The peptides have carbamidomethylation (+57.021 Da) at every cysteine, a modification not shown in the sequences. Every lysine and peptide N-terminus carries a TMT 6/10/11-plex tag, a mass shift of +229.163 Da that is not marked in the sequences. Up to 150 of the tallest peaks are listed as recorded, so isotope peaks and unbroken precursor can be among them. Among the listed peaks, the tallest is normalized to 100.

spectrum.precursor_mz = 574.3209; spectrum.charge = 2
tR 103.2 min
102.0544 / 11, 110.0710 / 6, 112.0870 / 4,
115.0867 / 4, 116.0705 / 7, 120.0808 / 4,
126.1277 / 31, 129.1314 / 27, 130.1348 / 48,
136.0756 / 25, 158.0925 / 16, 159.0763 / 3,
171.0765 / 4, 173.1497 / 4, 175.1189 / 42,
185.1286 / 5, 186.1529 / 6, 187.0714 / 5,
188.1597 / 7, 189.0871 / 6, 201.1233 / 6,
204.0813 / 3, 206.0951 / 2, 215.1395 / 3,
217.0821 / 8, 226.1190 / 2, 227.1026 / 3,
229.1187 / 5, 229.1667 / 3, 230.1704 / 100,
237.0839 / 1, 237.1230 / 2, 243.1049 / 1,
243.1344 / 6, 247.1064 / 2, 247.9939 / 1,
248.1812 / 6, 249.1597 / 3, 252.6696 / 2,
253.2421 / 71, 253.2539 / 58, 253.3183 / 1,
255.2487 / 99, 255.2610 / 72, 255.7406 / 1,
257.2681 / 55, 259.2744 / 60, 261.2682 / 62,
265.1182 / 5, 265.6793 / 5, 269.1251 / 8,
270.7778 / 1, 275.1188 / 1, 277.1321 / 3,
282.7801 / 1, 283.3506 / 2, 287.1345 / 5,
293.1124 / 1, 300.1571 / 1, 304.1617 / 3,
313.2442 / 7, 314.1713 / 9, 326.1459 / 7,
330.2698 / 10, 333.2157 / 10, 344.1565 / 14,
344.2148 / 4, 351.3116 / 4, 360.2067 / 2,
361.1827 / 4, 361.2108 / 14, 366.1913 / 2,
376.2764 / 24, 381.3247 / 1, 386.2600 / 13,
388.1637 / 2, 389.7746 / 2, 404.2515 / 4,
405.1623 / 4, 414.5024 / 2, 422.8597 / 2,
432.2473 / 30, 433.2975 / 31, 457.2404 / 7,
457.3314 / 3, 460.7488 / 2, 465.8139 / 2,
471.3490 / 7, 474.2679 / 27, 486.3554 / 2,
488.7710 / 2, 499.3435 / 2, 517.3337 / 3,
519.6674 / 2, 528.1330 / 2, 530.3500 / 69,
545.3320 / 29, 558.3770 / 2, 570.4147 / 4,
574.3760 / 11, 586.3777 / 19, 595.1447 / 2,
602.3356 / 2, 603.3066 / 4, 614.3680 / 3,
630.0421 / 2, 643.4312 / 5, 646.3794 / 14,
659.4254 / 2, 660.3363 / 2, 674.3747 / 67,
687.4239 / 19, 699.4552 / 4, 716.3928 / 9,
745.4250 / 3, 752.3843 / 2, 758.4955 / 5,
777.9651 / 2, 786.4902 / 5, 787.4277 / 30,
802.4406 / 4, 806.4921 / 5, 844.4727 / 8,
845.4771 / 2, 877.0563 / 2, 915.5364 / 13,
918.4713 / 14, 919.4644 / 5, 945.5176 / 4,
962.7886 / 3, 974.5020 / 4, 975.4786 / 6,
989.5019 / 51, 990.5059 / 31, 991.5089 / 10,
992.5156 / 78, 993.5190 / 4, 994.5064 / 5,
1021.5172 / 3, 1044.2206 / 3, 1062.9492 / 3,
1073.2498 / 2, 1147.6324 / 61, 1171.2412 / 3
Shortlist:
1. MALELGER (prob. 0.99)
PTMs: only the fixed ones
Theoretical neutral mass: 1146.6270 Da
Intensity explained: 34%
Backbone bonds with an ion: 7 of 7
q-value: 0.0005
Order not fixed by the main ion series: none
Peaks accounted for: immonium E (102.0544), immonium R-NH3 (112.0870), reporter (126.1277), reporter (129.1314), reporter (130.1348), y1-NH3 (158.0925), y1 (175.1189), intact tag (230.1704), y2-NH3 (287.1345), int ELG (300.1571), y2 (304.1617), int ALE (314.1713), a1 (333.2157), y3-NH3 (344.1565), y3 (361.1827), b1 (361.2108), a2 (404.2515), b2 (432.2473), y4-NH3 (457.2404), y4 (474.2679), a3 (517.3337), b3 (545.3320), y5 (603.3066), a4 (646.3794), b4 (674.3747), y6 (716.3928), y7 (787.4277), b6 (844.4727), b6 isotope (845.4771), prec (1147.6324)

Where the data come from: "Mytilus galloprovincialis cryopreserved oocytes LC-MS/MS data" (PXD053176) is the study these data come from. In terms of species, the sample is from Mytilus galloprovincialis. Proteolysis: trypsin. MS used: LTQ Orbitrap Elite.